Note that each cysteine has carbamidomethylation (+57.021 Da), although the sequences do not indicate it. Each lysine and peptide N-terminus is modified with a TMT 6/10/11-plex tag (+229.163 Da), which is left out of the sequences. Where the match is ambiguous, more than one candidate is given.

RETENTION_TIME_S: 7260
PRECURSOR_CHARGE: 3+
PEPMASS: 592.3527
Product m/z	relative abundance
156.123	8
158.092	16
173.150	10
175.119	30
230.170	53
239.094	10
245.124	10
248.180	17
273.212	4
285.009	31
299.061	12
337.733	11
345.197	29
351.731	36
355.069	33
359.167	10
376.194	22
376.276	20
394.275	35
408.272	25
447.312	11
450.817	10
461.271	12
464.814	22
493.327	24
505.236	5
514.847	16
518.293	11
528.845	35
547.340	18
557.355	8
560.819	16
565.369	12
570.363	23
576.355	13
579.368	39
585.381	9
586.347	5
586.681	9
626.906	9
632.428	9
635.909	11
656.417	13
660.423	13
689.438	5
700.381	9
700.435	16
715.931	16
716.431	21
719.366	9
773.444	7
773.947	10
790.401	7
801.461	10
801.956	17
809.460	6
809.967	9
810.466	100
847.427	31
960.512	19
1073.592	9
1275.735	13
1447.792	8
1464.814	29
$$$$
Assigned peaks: 175.119 y1 +R; 376.194 y3 +NS; 505.236 y4 +E; 719.366 y6 +TI; 790.401 y7 +A; 847.427 y8 +G; 960.512 y9 +L; 1073.592 y10 +I; 715.931 y11++ +K; 345.197 b1 +D; 351.731 b2++ +K; 408.272 b3++ +I; 464.814 b4++ +L; 493.327 b5++ +G; 528.845 b6++ +A; 579.368 b7++ +T; 635.909 b8++ +I; 700.435 b9++ +E; 158.092 y1-NH3; 245.124 y2-NH3; 359.167 y3-NH3; 570.363 b7-H2O++; 626.906 b8-H2O++; 586.347 precursor-H2O+++; 586.681 precursor-NH3+++; 230.170 cleaved tag; 716.431 y11++ 13C
Candidate: DKILGATIENSR (confidence 99%)
PTMs: only the fixed ones; Molecular formula: C71[13C]8H137N19[15N]2O24; Calculated mass: 1774.0354 Da; Error: +0.5 ppm; Matched intensity: 48%; Backbone bonds with an ion: 10 of 11; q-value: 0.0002; Protein match: Keratin, type I cytoskeletal 19 (KRT19, P08727); Organism: Homo sapiens; Neutral mass: 1774.036 Da

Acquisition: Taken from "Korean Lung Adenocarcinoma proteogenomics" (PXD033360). The sample was obtained from Homo sapiens. Sample conditions: material: lung tissue; clinical group: never-smoker lung adenocarcinoma without EGFR or ALK alteration; extract: tryptic peptides, high-pH reversed-phase fraction, global proteome; fraction: 9. The protease used was trypsin. Spectra were acquired by HCD fragmentation; the instrument was Q Exactive.